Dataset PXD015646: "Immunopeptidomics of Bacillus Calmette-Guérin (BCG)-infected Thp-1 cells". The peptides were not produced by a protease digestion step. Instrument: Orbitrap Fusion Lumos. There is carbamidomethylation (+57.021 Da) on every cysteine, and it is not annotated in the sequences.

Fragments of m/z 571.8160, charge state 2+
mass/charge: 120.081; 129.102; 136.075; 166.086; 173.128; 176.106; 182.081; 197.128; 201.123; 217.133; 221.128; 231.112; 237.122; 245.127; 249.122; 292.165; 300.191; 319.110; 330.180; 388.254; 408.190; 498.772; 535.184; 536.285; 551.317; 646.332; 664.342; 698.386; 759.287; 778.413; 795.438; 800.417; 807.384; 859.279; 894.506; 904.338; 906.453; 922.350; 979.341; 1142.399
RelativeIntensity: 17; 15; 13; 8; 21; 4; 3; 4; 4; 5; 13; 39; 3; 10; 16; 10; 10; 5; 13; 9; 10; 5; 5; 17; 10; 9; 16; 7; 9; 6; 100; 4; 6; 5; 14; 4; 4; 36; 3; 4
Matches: {"FTVPFYKQL": "near certain"}
Mods: none
Chemical formula: C58H83N11O13
Monoisotopic mass: 1141.6172 Da
Error: +0.2 ppm
Intensity explained: 71%
Backbone bonds with an ion: 5 of 8
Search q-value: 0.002
Order not shown by the fragments: F1-T2, K7-L9
Explained peaks: 120.081 (Imm-F), 136.075 (Imm-Y), 173.128 (TV-CO internal), 197.128 (VP internal), 201.123 (TV internal), 217.133 (PF-CO internal), 221.128 (a2), 231.112 (b2-H2O), 245.127 (PF internal), 249.122 (b2), 292.165 (YK internal), 330.180 (b3-H2O), 388.254 (y3), 408.190 (PFY internal), 536.285 (PFYK internal), 551.317 (y4), 664.342 (PFYKQ internal), 698.386 (y5), 778.413 (y6-NH3), 795.438 (y6), 894.506 (y7)